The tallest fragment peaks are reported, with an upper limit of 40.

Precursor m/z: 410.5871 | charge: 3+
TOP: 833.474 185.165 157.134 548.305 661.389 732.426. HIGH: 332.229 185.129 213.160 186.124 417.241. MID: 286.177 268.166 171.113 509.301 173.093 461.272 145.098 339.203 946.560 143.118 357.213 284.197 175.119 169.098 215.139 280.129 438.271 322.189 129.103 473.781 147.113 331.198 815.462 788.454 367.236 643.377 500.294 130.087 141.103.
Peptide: IVAITALSEK[Carbamidomethyl]K
Certainty: 90%
Modifications: carbamidomethylation on K10; Chemical formula: C55H100N14O17; Calculated monoisotopic mass: 1228.7391 Da; Error: +0.3 ppm; Matched intensity: 90%; Bonds covered: 9 of 10; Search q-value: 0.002; Protein: Cytochrome f (petA, P23577); Position in protein: 210-220; Order not fixed by the main ion series: I1-V2
Labelled peaks:
y1-H2O+	129.103
y1-NH3+	130.087
int(VA-CO)	143.118
int(TA-CO)	145.098
y1+	147.113
int(AI-CO)	157.134
int(VA)	171.113
int(TA)	173.093
int(AI)	185.129
a2+	185.165
b2+	213.160
int(IT)	215.139
int(AIT-H2O)	268.166
b3+	284.197
int(AIT)	286.177
y5-H2O++	322.189
y5++	331.198
y2+	332.229
int(AITA)	357.213
y7++	417.241
y3+	461.272
y8++	473.781
y9-H2O++	500.294
y9++	509.301
y4+	548.305
y5-H2O+	643.377
y5+	661.389
y6+	732.426
y7-H2O+	815.462
y7+	833.474
y8+	946.560

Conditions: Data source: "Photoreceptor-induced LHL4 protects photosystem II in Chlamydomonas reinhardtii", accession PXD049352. Taxonomy: Chlamydomonas reinhardtii. enzyme=trypsin. The data come from Orbitrap Exploris 480.